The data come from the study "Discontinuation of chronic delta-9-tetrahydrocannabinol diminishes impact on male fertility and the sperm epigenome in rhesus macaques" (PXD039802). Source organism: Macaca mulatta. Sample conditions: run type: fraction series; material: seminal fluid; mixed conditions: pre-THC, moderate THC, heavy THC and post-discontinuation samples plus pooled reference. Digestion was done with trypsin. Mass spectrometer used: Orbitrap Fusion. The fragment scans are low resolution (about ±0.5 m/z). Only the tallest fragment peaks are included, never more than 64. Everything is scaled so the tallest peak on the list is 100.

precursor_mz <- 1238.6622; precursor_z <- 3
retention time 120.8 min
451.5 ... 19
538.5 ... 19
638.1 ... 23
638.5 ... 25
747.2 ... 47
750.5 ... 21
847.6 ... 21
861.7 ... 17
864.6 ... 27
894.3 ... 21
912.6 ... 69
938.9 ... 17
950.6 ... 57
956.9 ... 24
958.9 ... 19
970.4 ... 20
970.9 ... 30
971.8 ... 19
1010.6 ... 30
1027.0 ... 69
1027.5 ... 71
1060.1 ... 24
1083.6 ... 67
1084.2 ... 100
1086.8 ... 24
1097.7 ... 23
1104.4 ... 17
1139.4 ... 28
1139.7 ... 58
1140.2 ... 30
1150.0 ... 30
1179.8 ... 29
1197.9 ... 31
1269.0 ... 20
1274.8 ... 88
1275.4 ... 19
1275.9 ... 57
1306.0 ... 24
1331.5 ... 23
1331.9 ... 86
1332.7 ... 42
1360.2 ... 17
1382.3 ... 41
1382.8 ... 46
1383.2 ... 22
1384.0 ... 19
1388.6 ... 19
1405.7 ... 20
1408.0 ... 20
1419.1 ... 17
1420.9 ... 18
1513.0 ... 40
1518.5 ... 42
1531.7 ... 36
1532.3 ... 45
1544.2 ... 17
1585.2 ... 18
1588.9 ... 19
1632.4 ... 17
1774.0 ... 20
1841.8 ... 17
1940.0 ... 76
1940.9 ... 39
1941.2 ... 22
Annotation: 451.5: y_1, 538.5: y_2, 750.5: y_4, 950.6: y_6, 1274.8: y_9, 638.1: y_9++, 1331.9: y_10, 1419.1: y_11, 1774.0: y_14, 864.6: b_13++, 1940.0: b_15, 970.9: b_15++, 1027.0: b_16++, 1083.6: b_17++, 1269.0: b_21++, 1382.3: b_23++, 1531.7: b_26++, 1139.4: b_18-H2O++, 1940.9: b_15 13C
Best hit: (tmtpro)-EISC(cam)DSGLGC(cam)QDTLVLIESGPQVSLVLSK(tmtpro) picked at isotope +1 (prob. 70%) or (tmtpro)-EISC(cam)DSGLGC(cam)Q(deam)DTLVLIESGPQVSLVLSK(tmtpro) (prob. 10%) or (tmtpro)-EISC(cam)DSGLGC(cam)QDTLVLIESGPQ(deam)VSLVLSK(tmtpro) (prob. 5%)
From protein: CD177 molecule (CD177, F7H098)
Protein's organism: Macaca mulatta